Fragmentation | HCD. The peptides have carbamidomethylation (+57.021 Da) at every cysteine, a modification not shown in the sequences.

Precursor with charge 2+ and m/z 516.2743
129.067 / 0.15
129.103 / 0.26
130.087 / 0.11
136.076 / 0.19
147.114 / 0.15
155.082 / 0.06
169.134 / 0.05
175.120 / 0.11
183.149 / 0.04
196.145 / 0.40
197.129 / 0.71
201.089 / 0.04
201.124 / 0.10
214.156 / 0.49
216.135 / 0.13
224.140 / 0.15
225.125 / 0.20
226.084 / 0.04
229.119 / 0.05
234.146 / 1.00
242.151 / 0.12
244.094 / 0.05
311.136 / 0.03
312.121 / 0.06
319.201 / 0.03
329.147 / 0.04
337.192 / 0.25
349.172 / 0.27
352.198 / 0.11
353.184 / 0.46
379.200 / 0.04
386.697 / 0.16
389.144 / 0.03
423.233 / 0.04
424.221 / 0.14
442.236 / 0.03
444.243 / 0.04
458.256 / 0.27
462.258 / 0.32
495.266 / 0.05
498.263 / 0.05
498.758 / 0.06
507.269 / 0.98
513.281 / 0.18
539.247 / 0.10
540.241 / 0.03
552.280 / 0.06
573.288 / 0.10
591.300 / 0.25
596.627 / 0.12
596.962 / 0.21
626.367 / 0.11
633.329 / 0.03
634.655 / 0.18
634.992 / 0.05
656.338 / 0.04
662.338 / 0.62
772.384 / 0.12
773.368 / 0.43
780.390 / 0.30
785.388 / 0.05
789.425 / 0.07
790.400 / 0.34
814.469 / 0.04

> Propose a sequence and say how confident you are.
QIQAELDSK [0.99]

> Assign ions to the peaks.
129.103 is y1-H2O+, 130.087 is y1-NH3+, 147.114 is y1+, 201.089 is internal AE, 201.124 is internal LD-CO, 214.156 is a2+, 216.135 is y2-H2O+, 224.140 is b2-H2O+, 225.125 is b2-NH3+, 229.119 is internal LD, 234.146 is y2+, 242.151 is b2+, 311.136 is internal QAE-H2O, 329.147 is internal QAE, 349.172 is y3+, 352.198 is b3-H2O+, 353.184 is b3-NH3+, 386.697 is y7-H2O++, 423.233 is b4-H2O+, 424.221 is b4-NH3+, 444.243 is y4-H2O+, 462.258 is y4+, 507.269 is prec-H2O++, 552.280 is b5-H2O+, 573.288 is y5-H2O+, 591.300 is y5+, 662.338 is y6+, 772.384 is y7-H2O+, 773.368 is y7-NH3+, 780.390 is b7-H2O+, 790.400 is y7+

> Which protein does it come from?
Sorting nexin-7 (SNX7, Q9UNH6), residues 290 to 298.

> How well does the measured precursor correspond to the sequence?
Theoretical m/z = 516.2720, thus error = +4.4 ppm.

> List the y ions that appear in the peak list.
y1, y2, y3, y4, y5, y6 and y7.